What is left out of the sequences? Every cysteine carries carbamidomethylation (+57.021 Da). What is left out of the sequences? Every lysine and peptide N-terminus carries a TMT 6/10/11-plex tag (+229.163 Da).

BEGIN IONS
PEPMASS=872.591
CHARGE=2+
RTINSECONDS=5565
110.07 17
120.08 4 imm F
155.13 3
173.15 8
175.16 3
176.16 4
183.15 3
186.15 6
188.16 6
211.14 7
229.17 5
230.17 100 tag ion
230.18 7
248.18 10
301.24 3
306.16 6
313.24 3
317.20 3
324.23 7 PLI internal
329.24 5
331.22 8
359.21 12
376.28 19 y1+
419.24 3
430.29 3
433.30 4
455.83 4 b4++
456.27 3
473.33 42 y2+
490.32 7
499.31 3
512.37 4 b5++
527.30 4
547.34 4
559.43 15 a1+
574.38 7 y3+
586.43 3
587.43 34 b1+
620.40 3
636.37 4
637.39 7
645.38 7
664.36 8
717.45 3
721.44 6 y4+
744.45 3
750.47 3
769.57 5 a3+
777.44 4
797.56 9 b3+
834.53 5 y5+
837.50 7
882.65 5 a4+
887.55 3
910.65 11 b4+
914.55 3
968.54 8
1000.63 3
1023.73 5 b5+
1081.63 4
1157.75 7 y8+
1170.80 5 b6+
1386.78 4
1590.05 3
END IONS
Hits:
#1 KPLIIFTPK 0.99
Formula: C77[13C]12H149N14[15N]3O17 | Bond coverage: 7 of 8

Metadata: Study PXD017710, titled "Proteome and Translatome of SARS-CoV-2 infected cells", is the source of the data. The specimen is from Homo sapiens. Conditions of this sample: run type: fraction series; material: cells; fraction: 8. Proteins were proteolysed with trypsin. Fragment spectra were generated by HCD and measured on Q Exactive HF.